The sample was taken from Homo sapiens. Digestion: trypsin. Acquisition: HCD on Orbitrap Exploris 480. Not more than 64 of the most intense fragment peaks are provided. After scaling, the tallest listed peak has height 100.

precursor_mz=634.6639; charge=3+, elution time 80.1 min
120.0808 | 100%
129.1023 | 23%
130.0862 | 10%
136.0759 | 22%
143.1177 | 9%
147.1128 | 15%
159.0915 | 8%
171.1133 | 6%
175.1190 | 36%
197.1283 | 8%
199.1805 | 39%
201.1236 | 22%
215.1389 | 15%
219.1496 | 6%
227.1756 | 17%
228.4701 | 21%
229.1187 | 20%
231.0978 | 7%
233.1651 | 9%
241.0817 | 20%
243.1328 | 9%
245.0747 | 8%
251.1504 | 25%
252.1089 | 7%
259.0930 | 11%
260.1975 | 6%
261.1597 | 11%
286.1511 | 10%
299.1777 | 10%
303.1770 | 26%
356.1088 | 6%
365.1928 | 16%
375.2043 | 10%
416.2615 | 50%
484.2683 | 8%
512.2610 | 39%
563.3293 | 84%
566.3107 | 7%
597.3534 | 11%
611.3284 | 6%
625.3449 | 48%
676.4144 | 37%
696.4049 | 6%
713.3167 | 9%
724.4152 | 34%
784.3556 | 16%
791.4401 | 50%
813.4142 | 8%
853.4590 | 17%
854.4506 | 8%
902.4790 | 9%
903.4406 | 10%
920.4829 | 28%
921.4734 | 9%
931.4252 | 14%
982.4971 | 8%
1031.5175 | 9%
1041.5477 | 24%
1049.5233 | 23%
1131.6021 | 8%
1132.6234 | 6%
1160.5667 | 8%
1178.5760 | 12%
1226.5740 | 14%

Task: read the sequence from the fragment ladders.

Charge 3+ and m/z 634.6639 put the neutral mass of the precursor at 1900.970 Da.

y-ion series, C-terminus onward, starting at 19.018 (water plus a proton):
y1 175.1190: +156.1012 = R
y2 303.1770: +128.0580 = Q
y3 416.2615: +113.0845 = L/I
y4 563.3293: +147.0678 = F
y5 676.4144: +113.0851 = L/I
y6 791.4401: +115.0257 = D
y7 920.4829: +129.0428 = E
y8 1049.5233: +129.0404 = E
y9 1178.5760: +129.0527 = E
Intact peptide (MH+) less the final y ion: 723.40 = an open gap

Beginning at a proton (1.007), read the b ions from the N-terminus:
b2 251.1504: +250.1431 = tentatively H + L/I, order unknown
b3 365.1928: +114.0424 = N
b4 512.2610: +147.0682 = F
b5 625.3449: +113.0839 = L/I
b6 724.4152: +99.0703 = V
b7 853.4590: +129.0438 = E
b8 982.4971: +129.0381 = E
b10 1226.5740: +244.0769 = tentatively D + E, or M(+15.99) + P, order unknown

Partial sequence: <gap 250.1431>NFLVEEEDLFLQR. L stands for leucine or isoleucine, which have the same mass.

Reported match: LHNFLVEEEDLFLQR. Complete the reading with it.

250.1431 = LH (calculated 250.143)
The peptide's calculated mass is 1900.968 Da.

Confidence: 99%
Labelled peaks:
120.0808 → immonium F
175.1190 → y1
201.1236 → internal-VE-CO
229.1187 → internal-VE
231.0978 → internal-EE-CO
233.1651 → internal-FL-CO
241.0817 → internal-EE-H2O
245.0747 → internal-ED
251.1504 → b2
252.1089 → internal-HN
259.0930 → internal-EE
261.1597 → internal-FL
286.1511 → y2-NH3
303.1770 → y2
365.1928 → b3
375.2043 → internal-NFL
416.2615 → y3
484.2683 → a4
512.2610 → b4
563.3293 → y4
597.3534 → a5
625.3449 → b5
676.4144 → y5
724.4152 → b6
791.4401 → y6
853.4590 → b7
902.4790 → y7-H2O
920.4829 → y7
982.4971 → b8
1031.5175 → y8-H2O
1049.5233 → y8
1160.5667 → y9-H2O
1178.5760 → y9
1226.5740 → b10